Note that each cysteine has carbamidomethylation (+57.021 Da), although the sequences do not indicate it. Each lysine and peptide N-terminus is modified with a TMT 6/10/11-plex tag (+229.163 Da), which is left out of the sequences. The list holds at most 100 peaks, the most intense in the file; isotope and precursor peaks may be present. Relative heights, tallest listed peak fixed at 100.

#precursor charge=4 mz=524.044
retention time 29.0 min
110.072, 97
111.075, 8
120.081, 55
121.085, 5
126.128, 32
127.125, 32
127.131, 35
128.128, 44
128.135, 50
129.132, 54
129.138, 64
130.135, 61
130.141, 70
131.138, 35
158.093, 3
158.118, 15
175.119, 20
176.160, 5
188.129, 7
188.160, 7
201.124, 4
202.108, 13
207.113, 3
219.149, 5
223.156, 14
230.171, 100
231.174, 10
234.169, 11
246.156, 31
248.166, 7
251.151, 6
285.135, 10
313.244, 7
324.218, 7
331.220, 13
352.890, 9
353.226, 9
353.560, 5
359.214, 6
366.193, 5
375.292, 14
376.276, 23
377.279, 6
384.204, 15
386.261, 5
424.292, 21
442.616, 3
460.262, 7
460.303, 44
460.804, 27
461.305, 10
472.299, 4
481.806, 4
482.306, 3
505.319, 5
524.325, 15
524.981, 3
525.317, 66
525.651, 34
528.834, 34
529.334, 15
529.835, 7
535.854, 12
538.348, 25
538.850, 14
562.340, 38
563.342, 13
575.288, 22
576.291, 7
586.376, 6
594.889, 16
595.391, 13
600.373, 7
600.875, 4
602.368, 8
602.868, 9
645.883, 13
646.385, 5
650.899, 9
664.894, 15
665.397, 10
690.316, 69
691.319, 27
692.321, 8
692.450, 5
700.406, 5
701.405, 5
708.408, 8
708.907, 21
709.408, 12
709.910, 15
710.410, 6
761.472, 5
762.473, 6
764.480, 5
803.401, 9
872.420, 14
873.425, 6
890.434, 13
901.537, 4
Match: TEDDLSFHKGEK 99%
Modifications: only the fixed ones; Molecular formula: C84[13C]12H152N19[15N]3O29; Calculated monoisotopic mass: 2092.1409 Da; Bonds covered: 11 of 11; Protein: Tyrosine-protein kinase Fyn (Fyn, P39688); Observed mass: 2092.147 Da
Labelled peaks: 110.072 is Imm-H, 111.075 is Imm-H M+1, 120.081 is Imm-F, 121.085 is Imm-F M+1, 126.128 is reporter ion, 127.125 is reporter ion, 127.131 is reporter ion, 128.128 is reporter ion, 128.135 is reporter ion, 129.132 is reporter ion, 129.138 is reporter ion, 130.135 is reporter ion, 130.141 is reporter ion, 131.138 is reporter ion, 201.124 is int(LS), 230.171 is tag ion, 231.174 is tag ion M+1, 285.135 is int(FH), 331.220 is b1, 352.890 is y5^3, 353.226 is y5^3 M+1, 353.560 is y5^3 M+2, 376.276 is y1, 377.279 is y1 M+1, 460.262 is b2, 460.303 is y4^2, 460.804 is y4^2 M+1, 461.305 is y4^2 M+2, 505.319 is y2, 528.834 is y5^2, 529.334 is y5^2 M+1, 529.835 is y5^2 M+2, 562.340 is y3, 563.342 is y3 M+1, 575.288 is b3, 576.291 is b3 M+1, 602.368 is y6^2, 602.868 is y6^2 M+1, 645.883 is y7^2, 646.385 is y7^2 M+1, 690.316 is b4, 691.319 is b4 M+1, 692.321 is b4 M+2, 803.401 is b5, 872.420 is b6-18, 873.425 is b6-18 M+1, 890.434 is b6

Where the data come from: The sample analysed here came from Mus musculus. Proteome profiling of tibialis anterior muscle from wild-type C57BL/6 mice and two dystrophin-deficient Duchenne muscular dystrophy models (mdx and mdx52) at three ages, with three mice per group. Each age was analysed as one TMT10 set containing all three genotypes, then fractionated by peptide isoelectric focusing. Sample conditions: strain: C57BL/6 background; material: tibialis anterior muscle; health: mixed: healthy and Duchenne muscular dystrophy models; time: 80 weeks of age; multiplexed genotypes: wild type, mdx, mdx52 (3 mice each); fraction: IEF fraction 64. Proteolysis was carried out with trypsin. Instrument used: Q Exactive. Fragmentation used: HCD.